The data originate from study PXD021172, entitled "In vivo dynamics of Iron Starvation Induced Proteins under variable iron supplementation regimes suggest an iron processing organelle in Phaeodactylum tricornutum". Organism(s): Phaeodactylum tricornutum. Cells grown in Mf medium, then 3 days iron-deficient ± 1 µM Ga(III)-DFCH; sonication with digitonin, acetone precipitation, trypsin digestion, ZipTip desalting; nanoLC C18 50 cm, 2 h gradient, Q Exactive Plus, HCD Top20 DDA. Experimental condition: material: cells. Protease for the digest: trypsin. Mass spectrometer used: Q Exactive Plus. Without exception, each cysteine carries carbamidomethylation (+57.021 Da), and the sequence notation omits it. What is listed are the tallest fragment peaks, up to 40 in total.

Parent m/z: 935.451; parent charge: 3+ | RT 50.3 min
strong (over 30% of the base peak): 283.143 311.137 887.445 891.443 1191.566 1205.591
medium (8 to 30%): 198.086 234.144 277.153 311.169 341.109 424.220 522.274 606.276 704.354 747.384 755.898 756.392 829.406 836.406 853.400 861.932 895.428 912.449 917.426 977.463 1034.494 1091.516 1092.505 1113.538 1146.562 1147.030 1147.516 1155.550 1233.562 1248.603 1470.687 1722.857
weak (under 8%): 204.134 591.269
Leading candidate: FYLAQNDETPDQRIPEPLAQDESK (99%)
Mods: none | Elemental formula: C122H186N32O44 | Calculated monoisotopic mass: 2803.3301 Da | Explained intensity: 57% | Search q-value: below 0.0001 | Taxon: Phaeodactylum tricornutum | Neutral mass: 2803.331 Da | Order taken from the database: F1-Y2, D7-E8, P10-D11, Q12-I14, P15-E16, P17-A19, Q20-E22, S23-K24
Assigned peaks: {"283.143": "a2", "311.137": "b2", "887.445": "y8", "424.220": "b3", "861.932": "y15 2+", "1091.516": "y19 2+", "234.144": "y2", "1034.494": "y18 2+", "1113.538": "y10", "277.153": "internal YL", "1147.030": "y20-NH3 2+", "747.384": "y13-NH3 2+", "1722.857": "y15", "1155.550": "y20 2+", "912.449": "y16 2+", "606.276": "y5", "755.898": "y13 2+"}